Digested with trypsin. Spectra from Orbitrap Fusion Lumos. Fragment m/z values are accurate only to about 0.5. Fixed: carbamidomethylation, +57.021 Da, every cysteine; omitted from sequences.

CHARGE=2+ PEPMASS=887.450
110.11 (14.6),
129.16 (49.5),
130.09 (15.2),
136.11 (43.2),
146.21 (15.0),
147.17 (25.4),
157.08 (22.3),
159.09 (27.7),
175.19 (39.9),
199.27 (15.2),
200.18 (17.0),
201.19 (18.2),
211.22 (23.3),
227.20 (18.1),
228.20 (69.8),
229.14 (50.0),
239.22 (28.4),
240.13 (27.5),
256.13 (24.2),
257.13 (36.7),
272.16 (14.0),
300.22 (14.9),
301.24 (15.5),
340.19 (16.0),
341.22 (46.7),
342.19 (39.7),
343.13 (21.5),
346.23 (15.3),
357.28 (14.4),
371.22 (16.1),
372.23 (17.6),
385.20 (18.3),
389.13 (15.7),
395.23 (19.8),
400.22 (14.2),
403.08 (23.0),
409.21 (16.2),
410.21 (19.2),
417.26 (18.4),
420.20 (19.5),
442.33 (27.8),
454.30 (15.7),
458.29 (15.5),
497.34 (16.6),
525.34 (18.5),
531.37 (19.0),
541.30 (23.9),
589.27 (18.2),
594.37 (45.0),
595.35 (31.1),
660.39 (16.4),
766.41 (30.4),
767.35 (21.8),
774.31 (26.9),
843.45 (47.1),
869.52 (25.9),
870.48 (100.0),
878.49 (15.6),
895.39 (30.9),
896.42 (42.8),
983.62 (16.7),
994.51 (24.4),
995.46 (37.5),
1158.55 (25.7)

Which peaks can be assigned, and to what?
{"y1-H2O": 129.16, "immonium Y": 136.11, "y1": 147.17, "immonium W": 159.09, "y2-H2O": 200.18, "y2-NH3": 201.19, "b2-H2O": 239.22, "b2": 257.13, "y3-NH3": 272.16, "y4": 346.23, "y5-NH3": 400.22, "b3-NH3": 403.08, "y5": 417.26, "b3": 420.20, "y6": 531.37, "b4-NH3": 589.27, "y7": 660.39, "b6-NH3": 774.31, "y9": 870.48, "p-H2O++": 878.49, "y10": 983.62}

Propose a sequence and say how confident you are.
QQYWNALPLENAGAAK
Posterior probability: 99%